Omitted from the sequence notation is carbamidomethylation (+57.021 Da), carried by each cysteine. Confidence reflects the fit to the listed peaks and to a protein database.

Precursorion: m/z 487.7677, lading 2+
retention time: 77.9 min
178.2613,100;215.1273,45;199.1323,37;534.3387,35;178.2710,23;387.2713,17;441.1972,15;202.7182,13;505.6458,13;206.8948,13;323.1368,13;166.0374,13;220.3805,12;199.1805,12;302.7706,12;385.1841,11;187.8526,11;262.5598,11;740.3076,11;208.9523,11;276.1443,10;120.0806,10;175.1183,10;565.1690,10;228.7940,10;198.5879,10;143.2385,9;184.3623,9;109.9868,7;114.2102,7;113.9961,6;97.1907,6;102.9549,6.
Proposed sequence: [-17.0265]-QTDLFVLR
Est. probability: 0.90
PTMs: cyclisation to pyroglutamate on the N-terminus; Chemical formula: C45H71N11O13; Monoisotopic mass: 973.5233 Da; Mass error: -2.5 ppm; Intensity explained: 16%; Bond coverage: 3 of 7; From protein: Integrin alpha FG-GAP repeat containing 1 (ITFG1, A0A096NI37); Position in protein: 61-68; Measured neutral mass: 973.521 Da; Order taken from the database: Q1-L4, V6-L7
What each peak is:
F immonium	120.0806
y1	175.1183
y3	387.2713
b4	441.1972
y4	534.3387

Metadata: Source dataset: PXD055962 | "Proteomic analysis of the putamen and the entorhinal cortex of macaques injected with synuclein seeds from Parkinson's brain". Conditions of this sample: organism: Papio (baboon). The peptides result from digestion with trypsin. Instrument and fragmentation method: Orbitrap Fusion Lumos, HCD.